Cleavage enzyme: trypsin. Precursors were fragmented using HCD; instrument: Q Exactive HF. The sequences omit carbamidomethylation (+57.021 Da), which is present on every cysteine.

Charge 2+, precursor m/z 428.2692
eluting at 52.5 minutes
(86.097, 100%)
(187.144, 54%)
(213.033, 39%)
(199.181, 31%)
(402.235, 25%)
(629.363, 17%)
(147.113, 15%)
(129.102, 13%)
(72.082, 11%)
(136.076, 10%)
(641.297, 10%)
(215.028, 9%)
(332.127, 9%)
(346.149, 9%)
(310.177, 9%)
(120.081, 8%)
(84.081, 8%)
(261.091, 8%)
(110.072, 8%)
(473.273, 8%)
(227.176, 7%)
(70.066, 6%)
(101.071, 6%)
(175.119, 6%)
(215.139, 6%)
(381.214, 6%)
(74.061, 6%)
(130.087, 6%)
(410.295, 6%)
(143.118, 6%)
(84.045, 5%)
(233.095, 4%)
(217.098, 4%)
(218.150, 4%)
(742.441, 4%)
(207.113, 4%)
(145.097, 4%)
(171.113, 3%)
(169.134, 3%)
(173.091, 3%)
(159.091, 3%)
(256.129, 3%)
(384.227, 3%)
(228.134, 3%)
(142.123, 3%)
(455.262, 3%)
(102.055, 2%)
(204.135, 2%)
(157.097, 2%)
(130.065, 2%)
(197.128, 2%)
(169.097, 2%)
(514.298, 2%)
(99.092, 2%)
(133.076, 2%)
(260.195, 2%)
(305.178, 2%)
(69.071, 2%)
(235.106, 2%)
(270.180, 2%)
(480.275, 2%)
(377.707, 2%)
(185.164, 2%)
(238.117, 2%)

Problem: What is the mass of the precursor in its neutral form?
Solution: Take the m/z, subtract 1.00728, multiply what remains by 2, and you get 854.524 Da.

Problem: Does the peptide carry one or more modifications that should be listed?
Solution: None to report.

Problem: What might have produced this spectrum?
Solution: ILGVAPSAK
Confidence: 99%
Also possible: n/a

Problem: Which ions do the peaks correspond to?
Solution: P immonium = 70.066, V immonium = 72.082, K-NH3 immonium = 84.081, L/I immonium = 86.097, y1-H2O+ = 129.102, y1-NH3+ = 130.087, internal LG-CO = 143.118, y1+ = 147.113, internal GV = 157.097, internal AP = 169.097, internal LG = 171.113, a2+ = 199.181, y2+ = 218.150, b2+ = 227.176, y5-H2O++ = 228.134, internal APS-H2O = 238.117, internal APS = 256.129, internal LGV = 270.180, y4-H2O+ = 384.227, y4+ = 402.235, y5-H2O+ = 455.262, y5+ = 473.273, y7+ = 629.363, y8+ = 742.441

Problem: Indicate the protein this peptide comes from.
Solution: Mitochondrial import inner membrane translocase subunit TIM14 (dnj-21, P91454, Caenorhabditis elegans), residues 63 to 71.

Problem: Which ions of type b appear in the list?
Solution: b2.

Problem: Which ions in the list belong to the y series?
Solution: y1, y2, y4, y5, y7 and y8.